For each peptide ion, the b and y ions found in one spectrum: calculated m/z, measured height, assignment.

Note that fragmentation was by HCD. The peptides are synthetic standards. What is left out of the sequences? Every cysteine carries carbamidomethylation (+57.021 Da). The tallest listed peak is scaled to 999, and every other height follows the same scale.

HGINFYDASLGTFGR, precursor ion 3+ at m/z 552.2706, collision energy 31
175.12 333 y1
195.09 75 b2
232.14 80 y2
308.17 80 b3
366.68 18 b6++
369.20 48 y7++
379.21 82 y3
404.72 11 y8++
422.21 210 b4
424.19 23 b7++
462.23 38 y9++
480.26 207 y4
503.22 115 b9++
537.28 999 y5
569.28 637 b5
588.28 31 b11++
638.80 11 b12++
650.36 255 y6
732.35 97 b6
737.39 233 y7
740.85 3 b14++
759.37 2 y14++
808.43 67 y8
847.37 184 b7
918.41 54 b8
923.46 135 y9
1005.44 174 b9
1086.52 6 y10

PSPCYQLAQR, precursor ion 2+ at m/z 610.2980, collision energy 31
175.12 106 y1
185.09 268 b2
282.14 2 b3
303.18 45 y2
374.21 131 y3
389.71 4 y6++
442.18 23 b4
469.73 46 y7++
487.30 151 y4
518.26 999 y8++
561.77 107 y9++
605.24 3 b5
615.36 194 y5
778.42 397 y6
846.38 4 b7
917.42 3 b8
938.45 287 y7
1035.50 429 y8
1122.54 127 y9

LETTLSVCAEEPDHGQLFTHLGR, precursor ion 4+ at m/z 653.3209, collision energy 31
232.14 170 y2
241.65 35 y4++
243.13 999 b2
244.14 135 y6+++
292.17 31 y5++
344.18 190 b3
345.22 128 y3
365.70 6 y6++
422.25 17 y7++
445.23 24 b4
459.91 73 y12+++
482.28 146 y4
486.27 115 y8++
514.79 45 y9++
558.31 45 b5
569.61 59 y15+++
583.31 393 y10++
622.96 347 y16+++
640.83 37 y11++
655.98 77 y17+++
684.99 5 y18+++
689.35 572 y12++
730.40 216 y6
753.88 79 y13++
756.02 25 b20+++
818.40 220 y14++
843.48 146 y7
853.92 507 y15++
933.93 878 y16++
971.54 136 y8
983.47 186 y17++
1026.98 523 y18++
1028.56 162 y9
1083.52 68 y19++
1133.53 36 b20++
1134.05 9 y20++
1165.62 139 y10
1377.70 107 y12
1506.74 6 y13
1635.79 4 y14